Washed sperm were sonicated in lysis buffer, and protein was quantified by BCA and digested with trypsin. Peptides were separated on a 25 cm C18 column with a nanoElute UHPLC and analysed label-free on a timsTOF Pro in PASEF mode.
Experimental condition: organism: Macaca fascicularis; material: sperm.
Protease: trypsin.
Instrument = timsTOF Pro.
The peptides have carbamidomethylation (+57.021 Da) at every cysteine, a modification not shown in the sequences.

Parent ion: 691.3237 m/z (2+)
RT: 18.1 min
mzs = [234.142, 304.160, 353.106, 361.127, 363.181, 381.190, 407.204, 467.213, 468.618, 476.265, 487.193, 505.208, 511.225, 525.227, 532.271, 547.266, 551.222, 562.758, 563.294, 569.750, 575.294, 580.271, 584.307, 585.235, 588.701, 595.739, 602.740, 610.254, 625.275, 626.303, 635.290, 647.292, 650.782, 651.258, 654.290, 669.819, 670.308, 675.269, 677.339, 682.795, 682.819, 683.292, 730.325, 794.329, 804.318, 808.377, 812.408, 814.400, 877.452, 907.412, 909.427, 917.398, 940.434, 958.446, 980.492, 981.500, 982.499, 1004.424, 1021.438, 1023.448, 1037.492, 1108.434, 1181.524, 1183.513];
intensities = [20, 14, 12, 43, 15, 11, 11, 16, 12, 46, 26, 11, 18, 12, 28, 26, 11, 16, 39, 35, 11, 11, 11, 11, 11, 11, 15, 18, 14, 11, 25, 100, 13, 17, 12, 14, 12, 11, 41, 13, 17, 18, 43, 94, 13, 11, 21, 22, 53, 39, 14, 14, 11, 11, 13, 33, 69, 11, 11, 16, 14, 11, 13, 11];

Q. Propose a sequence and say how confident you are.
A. LSGSCSLNSLESK
Est. probability: 99%
Lower-ranked matches: none close

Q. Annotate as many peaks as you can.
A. 877.452 y8 | 476.265 y4 | 677.339 y6 | 563.294 y5 | 487.193 b5-H2O | 234.142 y2 | 682.819 prec-NH3^2 | 562.758 y10^2 | 363.181 y3 | 1037.492 y9 | 1181.524 y11 | 505.208 b5